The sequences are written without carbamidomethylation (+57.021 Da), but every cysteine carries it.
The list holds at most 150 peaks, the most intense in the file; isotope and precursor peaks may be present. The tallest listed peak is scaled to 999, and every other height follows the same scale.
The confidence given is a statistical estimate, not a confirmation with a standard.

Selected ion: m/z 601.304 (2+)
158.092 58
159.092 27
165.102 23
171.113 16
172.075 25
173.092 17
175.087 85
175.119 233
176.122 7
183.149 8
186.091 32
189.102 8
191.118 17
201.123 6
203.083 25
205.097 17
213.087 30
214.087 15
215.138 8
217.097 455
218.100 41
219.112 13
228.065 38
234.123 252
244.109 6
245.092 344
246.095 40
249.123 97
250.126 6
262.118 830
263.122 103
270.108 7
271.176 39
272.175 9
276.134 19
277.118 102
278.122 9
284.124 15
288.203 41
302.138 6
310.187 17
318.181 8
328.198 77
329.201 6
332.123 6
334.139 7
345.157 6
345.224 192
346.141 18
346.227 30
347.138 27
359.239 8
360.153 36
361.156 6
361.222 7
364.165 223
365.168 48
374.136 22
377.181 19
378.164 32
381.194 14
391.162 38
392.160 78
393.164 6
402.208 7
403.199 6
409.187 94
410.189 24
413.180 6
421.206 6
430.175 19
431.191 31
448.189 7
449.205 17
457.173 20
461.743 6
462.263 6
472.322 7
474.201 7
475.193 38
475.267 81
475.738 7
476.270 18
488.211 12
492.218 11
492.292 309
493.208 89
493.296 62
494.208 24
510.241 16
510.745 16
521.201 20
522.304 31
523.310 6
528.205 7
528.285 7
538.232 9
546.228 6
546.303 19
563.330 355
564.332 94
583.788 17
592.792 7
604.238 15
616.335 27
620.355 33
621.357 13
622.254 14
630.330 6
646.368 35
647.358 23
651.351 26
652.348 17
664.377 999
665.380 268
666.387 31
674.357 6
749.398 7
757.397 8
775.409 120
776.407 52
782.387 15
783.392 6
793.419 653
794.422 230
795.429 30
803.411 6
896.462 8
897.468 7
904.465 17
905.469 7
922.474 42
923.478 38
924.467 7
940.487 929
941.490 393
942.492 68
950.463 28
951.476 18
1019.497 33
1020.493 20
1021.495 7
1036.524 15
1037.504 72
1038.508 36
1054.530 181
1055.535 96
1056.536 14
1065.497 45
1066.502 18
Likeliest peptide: FNFETAFGLR (very strong)
Mods: none
Chemical formula: C57H80N14O15
Matched intensity: 80%
Bonds covered: 9 of 9
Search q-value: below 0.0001
Protein match: Porin domain-containing protein (SPO2290, Q5LR41)
Location: 84-93
Residues whose order the peaks leave open: none
Labelled peaks: 664.38: y6, 940.49: y8, 262.12: b2, 793.42: y7, 941.49: y8 isotope, 563.33: y5, 245.09: b2-NH3, 492.29: y4, 665.38: y6 isotope, 234.12: a2, 175.12: y1, 794.42: y7 isotope, 345.22: y3, 1054.53: y9, 775.41: y7-H2O, 263.12: b2 isotope, 277.12: FE internal, 249.12: FE-CO internal, 1055.54: y9 isotope, 564.33: y5 isotope, 409.19: b3, 475.27: y4-NH3, 392.16: b3-NH3, 328.20: y3-NH3, 1037.50: y9-NH3, 942.49: y8 2nd isotope, 493.30: y4 isotope, 158.09: y1-NH3, 776.41: y7-H2O isotope, 922.47: y8-H2O, 288.20: y2, 246.10: b2-NH3 isotope, 271.18: y2-NH3, 391.16: NFE internal, 923.48: y8-H2O isotope, 1038.51: y9-NH3 isotope, 360.15: FET-H2O internal, 646.37: y6-H2O, 378.16: FET internal, 666.39: y6 2nd isotope, 346.23: y3 isotope, 795.43: y7 2nd isotope, 410.19: b3 isotope, 521.20: b4-NH3, 276.13: AFG internal, 377.18: TAFG internal, 546.30: y5-NH3, 476.27: y4-NH3 isotope, 173.09: TA internal, 191.12: AF-CO internal, 449.21: FETA internal, 205.10: FG internal, 171.11: GL internal, 1036.52: y9-H2O, 381.19: a3, 1056.54: y9 2nd isotope, 622.25: b5-NH3, 219.11: AF internal, 278.12: FE internal isotope, 538.23: b4, 318.18: FGL internal, 176.12: y1 isotope, 592.79: parent-NH3 2+, 361.16: FET-H2O internal isotope, 461.74: y8-H2O 2+, 393.16: b3-NH3 isotope, 250.13: FE-CO internal isotope, 329.20: y3-NH3 isotope, 244.11: b2-H2O

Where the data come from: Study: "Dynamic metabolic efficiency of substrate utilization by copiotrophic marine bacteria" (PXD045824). The study's record names Alteromonas macleodii and Ruegeria pomeroyi DSS-3. The sample: strain: DSS-3; material: cells; medium: acetate. Enzyme used for proteolysis: trypsin. The instrument used was Orbitrap Fusion.